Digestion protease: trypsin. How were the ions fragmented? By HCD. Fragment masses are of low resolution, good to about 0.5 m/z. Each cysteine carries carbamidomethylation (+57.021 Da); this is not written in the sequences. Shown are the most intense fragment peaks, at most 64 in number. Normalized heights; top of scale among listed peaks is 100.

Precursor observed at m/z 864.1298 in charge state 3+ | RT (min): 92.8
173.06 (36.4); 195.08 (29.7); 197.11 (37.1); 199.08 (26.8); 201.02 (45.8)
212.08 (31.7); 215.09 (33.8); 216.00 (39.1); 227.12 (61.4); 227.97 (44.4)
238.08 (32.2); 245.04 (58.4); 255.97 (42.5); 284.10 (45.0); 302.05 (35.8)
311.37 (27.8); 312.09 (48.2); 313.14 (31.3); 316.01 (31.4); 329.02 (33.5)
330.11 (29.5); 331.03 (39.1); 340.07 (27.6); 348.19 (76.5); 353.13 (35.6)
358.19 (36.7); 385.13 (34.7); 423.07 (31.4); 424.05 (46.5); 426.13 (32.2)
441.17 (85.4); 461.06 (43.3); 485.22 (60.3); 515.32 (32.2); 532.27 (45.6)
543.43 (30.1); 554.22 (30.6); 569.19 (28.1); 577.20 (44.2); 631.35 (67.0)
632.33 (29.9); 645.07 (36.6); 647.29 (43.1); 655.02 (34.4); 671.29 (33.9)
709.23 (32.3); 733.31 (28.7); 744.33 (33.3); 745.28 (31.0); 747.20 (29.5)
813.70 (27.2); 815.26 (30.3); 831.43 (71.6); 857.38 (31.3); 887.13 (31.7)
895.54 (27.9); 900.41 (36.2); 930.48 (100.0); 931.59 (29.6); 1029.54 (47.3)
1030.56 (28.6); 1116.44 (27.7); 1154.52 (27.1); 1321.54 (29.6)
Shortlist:
  (+43.01)-NSITLTNLNPGTEYVVSIVALNSK (0.85)
  another sequence or form (0.15)
Modified residues: carbamylation on the N-terminus
Monoisotopic mass: 2589.3650 Da
Precursor mass error: +1.0 ppm
Intensity explained: 32%
Backbone bonds with an ion: 10 of 23
Neutral mass: 2589.368 Da
Stretches of unproven order: N1-S2, T4-L8, N9-Y14, A20-L21, N22-K24
Ions assigned: y3 348.19; y5 532.27; y6 631.35; y7 744.33; y8 831.43; y9 930.48; y10 1029.54; b2 245.04; b3 358.19; b8 900.41; b3-H2O 340.07; b4-H2O 441.17; b5-H2O 554.22; y6 isotope 632.33; y9 isotope 931.59; y10 isotope 1030.56